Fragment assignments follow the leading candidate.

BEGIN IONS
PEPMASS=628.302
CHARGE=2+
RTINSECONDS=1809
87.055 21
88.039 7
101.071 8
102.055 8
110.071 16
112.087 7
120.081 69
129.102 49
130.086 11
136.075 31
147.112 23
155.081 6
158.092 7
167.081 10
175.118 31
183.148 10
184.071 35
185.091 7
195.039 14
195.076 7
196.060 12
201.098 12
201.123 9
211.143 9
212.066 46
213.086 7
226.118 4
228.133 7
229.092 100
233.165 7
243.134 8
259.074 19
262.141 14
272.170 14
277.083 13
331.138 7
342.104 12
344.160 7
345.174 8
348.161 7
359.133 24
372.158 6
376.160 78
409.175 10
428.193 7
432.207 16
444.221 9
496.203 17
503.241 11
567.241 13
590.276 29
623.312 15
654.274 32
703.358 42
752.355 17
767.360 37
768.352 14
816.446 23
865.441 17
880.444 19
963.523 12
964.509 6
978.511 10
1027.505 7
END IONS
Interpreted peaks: y1+ (147.112), y2+ (262.141), y3+ (409.175), y4+ (496.203), y5+ (567.241), y6+ (654.274), y7+ (767.360), y8+ (880.444), y9+ (1027.505), b2+ (229.092), b3+ (376.160), y1-H2O+ (129.102), y1-NH3+ (130.086), y3-CH4SO+ (345.174), y5-CH4SO+ (503.241), y6-CH4SO+ (590.276), y7-CH4SO+ (703.358), y8-CH4SO+ (816.446), y8-NH3++ (432.207), b2-NH3+ (212.066), b3-NH3+ (359.133), a1+ (87.055), a2+ (201.098), a3+ (348.161), int. LS (201.123), imm D (88.039), imm F (120.081)
Putative peptide: NNFILSASM[+15.9949]DK
Confidence: high, 99%
Elemental formula: C53H86N14O19S; Explained intensity: 63%; Cleavages seen: 9 of 10; Protein: WD repeat-containing protein YMR102C (YMR102C, Q03177); Species: Saccharomyces cerevisiae; Observed mass: 1254.589 Da

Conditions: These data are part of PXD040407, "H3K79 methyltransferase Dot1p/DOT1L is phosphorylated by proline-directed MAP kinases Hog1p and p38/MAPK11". The origin of the sample is Saccharomyces cerevisiae. Recorded for this sample: material: purified Dot1p protein (gel band). Proteolysis: trypsin. MS used: Q Exactive HF.